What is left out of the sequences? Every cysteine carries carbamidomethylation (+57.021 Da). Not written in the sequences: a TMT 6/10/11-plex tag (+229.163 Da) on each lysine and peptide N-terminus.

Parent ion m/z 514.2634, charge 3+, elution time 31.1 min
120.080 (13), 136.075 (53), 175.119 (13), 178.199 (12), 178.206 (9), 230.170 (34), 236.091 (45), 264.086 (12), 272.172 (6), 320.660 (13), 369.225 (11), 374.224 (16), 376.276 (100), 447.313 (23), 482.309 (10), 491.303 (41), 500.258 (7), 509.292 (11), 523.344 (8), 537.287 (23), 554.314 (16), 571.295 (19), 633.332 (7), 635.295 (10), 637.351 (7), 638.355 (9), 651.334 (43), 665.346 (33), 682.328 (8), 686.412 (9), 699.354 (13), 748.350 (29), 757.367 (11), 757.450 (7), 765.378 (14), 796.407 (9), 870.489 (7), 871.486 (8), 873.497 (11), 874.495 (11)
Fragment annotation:
175.119: y1
635.295: y5
374.224: b2
537.287: b3
665.346: b4
500.258: y4-64
571.295: y5-64
699.354: y6-64
509.292: a3
637.351: a4
136.075: imm(Y)
230.170: whole tag
Proposed peptide: GSYQLQAQM[Oxidation]NR
Estimated confidence: 98%
Elemental formula: C61[13C]4H106N19[15N]O21S
Theoretical neutral mass: 1539.7667 Da
Precursor error: +1.1 ppm
Explained intensity: 32%
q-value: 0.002
Neutral mass: 1539.768 Da
Residues the ladder does not order: G1-S2, L5-Q6, A7-N10

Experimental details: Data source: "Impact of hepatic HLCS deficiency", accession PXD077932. Sample species: Mus musculus. Recorded for this sample: run type: fraction series; material: liver; genotype: Hlcs floxed; time: 24 h fasted; tmt mix: eGFP-injected control and iCre-injected Hlcs liver knockout; fraction: 20. Peptides were generated by digestion with trypsin. Fragmentation: HCD; instrument: Orbitrap Fusion Lumos.